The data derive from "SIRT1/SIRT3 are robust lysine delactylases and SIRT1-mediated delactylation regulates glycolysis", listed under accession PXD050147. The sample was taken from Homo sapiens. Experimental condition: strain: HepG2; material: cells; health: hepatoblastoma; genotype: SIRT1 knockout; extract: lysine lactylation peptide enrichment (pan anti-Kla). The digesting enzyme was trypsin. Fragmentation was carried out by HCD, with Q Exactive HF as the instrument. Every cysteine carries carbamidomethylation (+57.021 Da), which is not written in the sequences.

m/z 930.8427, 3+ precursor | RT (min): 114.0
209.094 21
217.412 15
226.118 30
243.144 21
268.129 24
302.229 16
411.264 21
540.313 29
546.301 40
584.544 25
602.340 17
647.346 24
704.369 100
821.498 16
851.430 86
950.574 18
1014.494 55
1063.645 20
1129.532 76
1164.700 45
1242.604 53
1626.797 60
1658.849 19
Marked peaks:
704.369  y7
851.430  y8
1129.532  y10
1626.797  y15
1014.494  y9
1242.604  y11
1164.700  b10
546.301  y5
226.118  b2-17
540.313  b5
647.346  y6
243.144  b2
1063.645  b9
950.574  b8
Proposed peptides:
1. NKPLSPIK[Lactyl]LTPTSVLDYFGTGSVQR (confidence 0.90)
Mods: lactylation on K8; Mass error: +3.6 ppm; Protein: Replication factor C subunit 1 (RFC1, P35251); Position in protein: 152-176; Species: Homo sapiens; Observed mass: 2789.506 Da